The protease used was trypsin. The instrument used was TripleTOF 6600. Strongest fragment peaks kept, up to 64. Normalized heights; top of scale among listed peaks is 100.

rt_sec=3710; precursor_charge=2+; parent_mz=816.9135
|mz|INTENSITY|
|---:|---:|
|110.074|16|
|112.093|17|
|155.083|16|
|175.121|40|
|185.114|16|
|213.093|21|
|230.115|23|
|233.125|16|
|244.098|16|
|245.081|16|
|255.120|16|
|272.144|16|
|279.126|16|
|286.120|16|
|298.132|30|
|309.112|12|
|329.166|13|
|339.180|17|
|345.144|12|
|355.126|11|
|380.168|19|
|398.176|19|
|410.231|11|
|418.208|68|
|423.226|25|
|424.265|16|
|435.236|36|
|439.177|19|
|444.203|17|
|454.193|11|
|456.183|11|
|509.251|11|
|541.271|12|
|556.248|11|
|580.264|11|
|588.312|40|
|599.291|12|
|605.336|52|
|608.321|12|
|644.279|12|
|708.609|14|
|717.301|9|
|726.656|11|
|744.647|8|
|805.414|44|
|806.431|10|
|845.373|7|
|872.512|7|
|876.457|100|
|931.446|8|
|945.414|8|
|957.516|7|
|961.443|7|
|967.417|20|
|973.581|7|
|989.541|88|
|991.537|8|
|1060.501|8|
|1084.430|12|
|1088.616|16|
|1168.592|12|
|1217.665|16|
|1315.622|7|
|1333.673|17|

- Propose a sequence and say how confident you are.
  ATGADEVIAAEGLPYR
Confidence in the match: 99%
Also possible: n/a

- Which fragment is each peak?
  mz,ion
876.457,y8
989.541,y9
418.208,y3-NH3
605.336,y5
805.414,y7
588.312,y5-NH3
175.121,y1
435.236,y3
230.115,b3
155.083,b2-H2O
1088.616,y10
1217.665,y11
644.279,b7

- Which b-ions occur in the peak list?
  b3 and b7.